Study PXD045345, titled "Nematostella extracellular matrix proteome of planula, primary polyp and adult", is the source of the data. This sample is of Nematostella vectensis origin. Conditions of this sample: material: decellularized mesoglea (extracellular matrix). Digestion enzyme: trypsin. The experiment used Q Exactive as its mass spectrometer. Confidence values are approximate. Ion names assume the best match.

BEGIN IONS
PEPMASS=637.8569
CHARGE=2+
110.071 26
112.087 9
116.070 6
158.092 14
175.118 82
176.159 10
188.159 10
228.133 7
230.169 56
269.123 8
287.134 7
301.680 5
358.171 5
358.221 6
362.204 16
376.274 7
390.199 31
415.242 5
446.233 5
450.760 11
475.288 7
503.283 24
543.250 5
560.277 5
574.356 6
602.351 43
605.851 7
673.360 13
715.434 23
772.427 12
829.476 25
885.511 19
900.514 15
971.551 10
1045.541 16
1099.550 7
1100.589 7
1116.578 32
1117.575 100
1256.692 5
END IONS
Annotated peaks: y1 +R 175.118 | y4 +AAE 446.233 | y5 +N 560.277 | y6 +L 673.360 | y7 +V 772.427 | y8 +L 885.511 | b1 +[+229.1629]-C[+57.0215] 390.199 | b2 +L 503.283 | b3 +V 602.351 | b4 +L 715.434 | b5 +N 829.476 | b6 +A 900.514 | b7 +A 971.551 | b8 +E 1100.589 | y1-NH3 158.092 | y2-NH3 287.134 | y3-NH3 358.171 | y5-NH3 543.250 | a1 362.204 | a2 475.288 | a3 574.356 | int(LN) 228.133 | Imm-R-NH3 112.087 | tag ion 230.169
Top candidate: [+229.1629]-C[+57.0215]LVLNAAER (prob. 99%)
Monoisotopic mass: 1273.7015 Da | Mass error: -1.8 ppm | Share of listed intensity explained: 63% | Bonds covered: 8 of 8 | Protein: Uncharacterized protein (NEMVEDRAFT_v1g204606, A7RZU7)